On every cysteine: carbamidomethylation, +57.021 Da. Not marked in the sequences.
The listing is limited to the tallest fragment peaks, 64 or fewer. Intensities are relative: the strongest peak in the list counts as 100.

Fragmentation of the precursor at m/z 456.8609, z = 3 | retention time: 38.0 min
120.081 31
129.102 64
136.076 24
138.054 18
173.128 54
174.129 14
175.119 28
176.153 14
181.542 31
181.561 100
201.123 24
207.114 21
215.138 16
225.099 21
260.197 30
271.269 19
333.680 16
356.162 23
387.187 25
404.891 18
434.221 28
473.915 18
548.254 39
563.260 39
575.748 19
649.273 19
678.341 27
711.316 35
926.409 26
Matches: {"AM[+15.9949]SHFSEECVR": "confident, 99%"}
Mods: oxidation on M2; Precursor error: +0.8 ppm; Matched intensity: 23%; Bonds covered: 6 of 10; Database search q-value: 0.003; Species: Mus musculus; Stretches of unproven order: S3-H4, F5-E7, C9-V10
Peak identities:
- 120.08: F immonium
- 175.12: y1
- 434.22: y3
- 563.26: y4
- 575.75: y9^2
- 649.27: y10^2
- 926.41: y7

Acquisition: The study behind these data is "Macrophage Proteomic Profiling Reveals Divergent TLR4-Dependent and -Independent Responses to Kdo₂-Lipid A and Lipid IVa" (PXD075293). The analysed material came from Mus musculus. Immortalized mouse bone-marrow-derived macrophages were stimulated with hexa-acylated Kdo2-lipid A or tetra-acylated lipid IVa extracellularly, by transfection, or by Pam3CSK4 priming followed by transfection (non-canonical inflammasome stimulation), and profiled by label-free proteomics. These runs are a pilot comparing acyloxyacyl hydrolase (AOAH) knockout and wild-type macrophages under double stimulation with Kdo2-lipid A. Experimental condition: strain: immortalized bone-marrow-derived macrophages (iBMDM); material: cells; genotype: wild type; treatment: Pam3CSK4 priming then transfected Kdo2-lipid A (double stimulation); time: 6 h priming then 24 h transfection. Protease used: trypsin. How were the spectra acquired? On LTQ Orbitrap Elite, using HCD.